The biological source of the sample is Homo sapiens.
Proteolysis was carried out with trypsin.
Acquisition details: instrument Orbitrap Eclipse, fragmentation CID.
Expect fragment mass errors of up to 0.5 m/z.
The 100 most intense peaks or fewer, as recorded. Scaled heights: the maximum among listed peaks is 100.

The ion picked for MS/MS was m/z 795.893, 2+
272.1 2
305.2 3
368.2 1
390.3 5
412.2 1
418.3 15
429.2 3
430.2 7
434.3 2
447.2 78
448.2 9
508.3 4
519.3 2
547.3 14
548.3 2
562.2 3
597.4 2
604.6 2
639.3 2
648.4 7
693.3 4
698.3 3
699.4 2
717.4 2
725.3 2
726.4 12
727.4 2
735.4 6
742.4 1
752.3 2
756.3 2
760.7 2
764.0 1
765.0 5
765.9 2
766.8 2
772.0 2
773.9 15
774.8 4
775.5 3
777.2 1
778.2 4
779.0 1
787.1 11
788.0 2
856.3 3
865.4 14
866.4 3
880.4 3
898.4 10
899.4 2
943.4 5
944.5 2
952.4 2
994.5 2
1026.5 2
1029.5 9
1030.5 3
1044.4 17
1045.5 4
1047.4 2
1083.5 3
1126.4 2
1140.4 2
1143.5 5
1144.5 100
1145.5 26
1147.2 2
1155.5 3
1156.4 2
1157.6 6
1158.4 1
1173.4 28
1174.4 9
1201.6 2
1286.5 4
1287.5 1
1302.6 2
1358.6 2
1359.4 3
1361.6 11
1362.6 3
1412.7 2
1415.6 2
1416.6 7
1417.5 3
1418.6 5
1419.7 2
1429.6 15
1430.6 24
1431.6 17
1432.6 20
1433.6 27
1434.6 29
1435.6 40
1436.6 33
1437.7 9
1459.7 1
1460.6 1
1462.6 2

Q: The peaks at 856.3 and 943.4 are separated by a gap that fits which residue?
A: Spacing 87.1 -> serine (S), residue mass 87.0.

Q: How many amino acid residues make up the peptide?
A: 11 residues long.

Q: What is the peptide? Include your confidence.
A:
#1 [TMTpro]-IETSYMDGTNR - 99%

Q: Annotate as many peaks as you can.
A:
ion	m/z
b1	418.3
y4-H2O	429.2
y4-NH3	430.2
y4	447.2
y4+i	448.2
a2	519.3
b2	547.3
b2+i	548.3
y5	562.2
b3	648.4
y6	693.3
b4-H2O	717.4
b4	735.4
precursor-H2O^2	787.1
y7	856.3
b5-H2O	880.4
b5	898.4
b5+i	899.4
y8	943.4
y8+i	944.5
b6	1029.5
b6+i	1030.5
y9	1044.4
y9+i	1045.5
b7	1144.5
b7+i	1145.5
y10-H2O	1155.5
y10	1173.4
y10+i	1174.4
b8	1201.6
b9	1302.6
b10	1416.6
b10+i	1417.5

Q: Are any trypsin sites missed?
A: No, none.